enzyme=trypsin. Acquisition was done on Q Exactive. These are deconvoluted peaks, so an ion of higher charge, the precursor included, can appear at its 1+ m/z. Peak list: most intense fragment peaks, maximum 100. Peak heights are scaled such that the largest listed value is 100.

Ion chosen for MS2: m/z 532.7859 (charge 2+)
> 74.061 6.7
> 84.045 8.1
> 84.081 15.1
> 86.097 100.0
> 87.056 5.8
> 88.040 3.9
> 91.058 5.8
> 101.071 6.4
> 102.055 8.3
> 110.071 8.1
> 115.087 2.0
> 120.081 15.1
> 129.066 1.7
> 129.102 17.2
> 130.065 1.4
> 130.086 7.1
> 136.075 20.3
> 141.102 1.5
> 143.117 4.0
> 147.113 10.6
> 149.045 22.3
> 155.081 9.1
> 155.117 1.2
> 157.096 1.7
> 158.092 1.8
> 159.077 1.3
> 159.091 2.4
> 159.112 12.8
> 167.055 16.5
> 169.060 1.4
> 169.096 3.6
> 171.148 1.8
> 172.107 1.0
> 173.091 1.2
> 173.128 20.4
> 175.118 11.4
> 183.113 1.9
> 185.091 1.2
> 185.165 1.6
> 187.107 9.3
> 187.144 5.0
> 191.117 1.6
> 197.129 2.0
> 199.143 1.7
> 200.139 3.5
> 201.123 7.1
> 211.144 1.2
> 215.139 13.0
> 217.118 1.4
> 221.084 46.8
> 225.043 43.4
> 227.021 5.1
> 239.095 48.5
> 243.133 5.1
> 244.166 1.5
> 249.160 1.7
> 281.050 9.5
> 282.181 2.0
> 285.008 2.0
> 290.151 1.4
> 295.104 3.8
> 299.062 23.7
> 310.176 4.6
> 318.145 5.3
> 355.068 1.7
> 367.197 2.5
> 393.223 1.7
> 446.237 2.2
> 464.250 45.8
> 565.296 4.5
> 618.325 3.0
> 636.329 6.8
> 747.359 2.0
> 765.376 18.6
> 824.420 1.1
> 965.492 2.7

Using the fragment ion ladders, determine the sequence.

Precursor: m/z 532.7859; charge: 2+; neutral mass: 1063.557 Da.

We read the y series from the C-terminus, starting from water plus a proton (19.018):
y1 147.113: +128.095 = K
y2 310.176: +163.063 = Y
y3 367.197: +57.021 = G
y4 464.250: +97.053 = P
y5 565.296: +101.046 = T
y6 636.329: +71.033 = A
y7 765.376: +129.047 = E
y9 965.492: +200.116 = a gap (could be L/I + S, or T + V, in either order)
The last y ion falls 99.07 short of MH+, which corresponds to V

Partial sequence: V(200.116 Da)EATPGYK.

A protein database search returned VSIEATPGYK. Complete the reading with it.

SI weighs 200.116, for the gap of 200.116.
Peptide mass: 1063.555 Da (calculated).

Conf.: 0.99
Identified fragments: 86.10 [L/I immonium], 464.25 [y4], 136.08 [Y immonium], 765.38 [y7], 129.10 [y1-H2O], 84.08 [K-NH3 immonium], 159.11 [a2], 147.11 [y1], 187.11 [b2], 102.06 [E immonium], 84.05 [E-H2O immonium], 130.09 [y1-NH3], 636.33 [y6], 74.06 [T immonium], 318.15 [PGY internal], 310.18 [y2], 565.30 [y5], 169.10 [b2-H2O], 618.33 [y6-H2O], 965.49 [y9], 367.20 [y3], 446.24 [y4-H2O], 282.18 [b3-H2O], 747.36 [y7-H2O]